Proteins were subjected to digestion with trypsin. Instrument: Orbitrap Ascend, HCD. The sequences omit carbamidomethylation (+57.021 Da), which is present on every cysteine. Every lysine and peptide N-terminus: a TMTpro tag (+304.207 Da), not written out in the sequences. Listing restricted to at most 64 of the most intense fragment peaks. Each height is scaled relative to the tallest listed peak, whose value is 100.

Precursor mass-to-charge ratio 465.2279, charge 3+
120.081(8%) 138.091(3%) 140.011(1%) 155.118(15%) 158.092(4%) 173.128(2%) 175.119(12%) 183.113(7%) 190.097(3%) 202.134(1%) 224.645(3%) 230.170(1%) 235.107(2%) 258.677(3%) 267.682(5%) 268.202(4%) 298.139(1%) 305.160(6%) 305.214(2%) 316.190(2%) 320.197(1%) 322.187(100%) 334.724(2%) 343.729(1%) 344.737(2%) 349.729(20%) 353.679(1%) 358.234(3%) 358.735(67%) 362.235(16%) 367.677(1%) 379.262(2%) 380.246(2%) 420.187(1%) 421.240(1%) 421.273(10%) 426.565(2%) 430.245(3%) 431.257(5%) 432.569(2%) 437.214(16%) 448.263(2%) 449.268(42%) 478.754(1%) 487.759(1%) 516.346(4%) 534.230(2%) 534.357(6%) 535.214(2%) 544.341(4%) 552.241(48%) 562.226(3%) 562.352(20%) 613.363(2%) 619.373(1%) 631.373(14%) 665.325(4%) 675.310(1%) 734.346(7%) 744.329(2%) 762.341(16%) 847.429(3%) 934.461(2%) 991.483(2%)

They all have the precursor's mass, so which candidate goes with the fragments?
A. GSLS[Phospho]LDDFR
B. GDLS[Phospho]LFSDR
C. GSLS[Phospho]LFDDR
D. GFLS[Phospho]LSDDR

A, GSLS[Phospho]LDDFR. The number of matched b and y ions is 8 for A, 2 for B, 6 for C and 2 for D.

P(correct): 99%
Explained peaks:
120.08  imm F
158.09  y1-NH3
175.12  y1
305.16  y2-NH3
305.21  whole tag
322.19  y2
362.24  b1
367.68  y6-H3PO4 2+
420.19  y3-NH3
421.27  a2
431.26  b2-H2O
432.57  precursor-H3PO4 3+
437.21  y3
449.27  b2
534.23  y4-H2O
534.36  a3
535.21  y4-NH3
544.34  b3-H2O
552.24  y4
562.35  b3
631.37  b4-H3PO4
665.33  y5
734.35  y6-H3PO4
847.43  y7-H3PO4
934.46  y8-H3PO4